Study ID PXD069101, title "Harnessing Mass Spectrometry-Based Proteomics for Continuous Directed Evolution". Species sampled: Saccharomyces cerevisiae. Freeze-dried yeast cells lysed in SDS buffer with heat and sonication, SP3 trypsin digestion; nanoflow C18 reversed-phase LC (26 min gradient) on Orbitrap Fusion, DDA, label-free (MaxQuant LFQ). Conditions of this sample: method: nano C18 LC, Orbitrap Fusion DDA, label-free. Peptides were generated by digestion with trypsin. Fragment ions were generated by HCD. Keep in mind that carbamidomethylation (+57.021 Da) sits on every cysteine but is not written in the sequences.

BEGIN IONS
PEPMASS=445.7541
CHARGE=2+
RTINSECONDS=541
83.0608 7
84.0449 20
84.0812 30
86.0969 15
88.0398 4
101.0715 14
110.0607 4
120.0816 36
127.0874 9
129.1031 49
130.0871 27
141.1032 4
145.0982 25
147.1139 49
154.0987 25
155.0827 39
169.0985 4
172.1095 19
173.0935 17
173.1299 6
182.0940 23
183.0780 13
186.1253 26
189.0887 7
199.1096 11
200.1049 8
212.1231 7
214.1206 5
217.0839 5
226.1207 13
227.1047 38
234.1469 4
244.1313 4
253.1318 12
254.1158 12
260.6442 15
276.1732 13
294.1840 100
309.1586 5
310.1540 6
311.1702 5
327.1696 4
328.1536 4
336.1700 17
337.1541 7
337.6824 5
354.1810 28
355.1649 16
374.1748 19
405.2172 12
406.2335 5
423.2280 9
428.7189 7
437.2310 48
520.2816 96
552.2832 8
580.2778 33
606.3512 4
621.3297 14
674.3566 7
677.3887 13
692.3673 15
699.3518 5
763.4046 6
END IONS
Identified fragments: 147.1139 (y1) | 406.2335 (y4) | 606.3512 (y6) | 677.3887 (y7) | 214.1206 (b2) | 129.1031 (y1-H2O) | 130.0871 (y1-NH3) | 354.1810 (b4-H2O) | 355.1649 (b4-NH3) | 186.1253 (a2) | 84.0812 (Imm-K-NH3) | 86.0969 (Imm-L/I)
Possible identities:
1) NVASLTGTK (very strong, 99%)
Molecular formula: C37H67N11O14; Error: +7.6 ppm; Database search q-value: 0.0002; Protein match: Prohibitin-2 (PHB2, P50085); Position in protein: 106-114; Protein's organism: Saccharomyces cerevisiae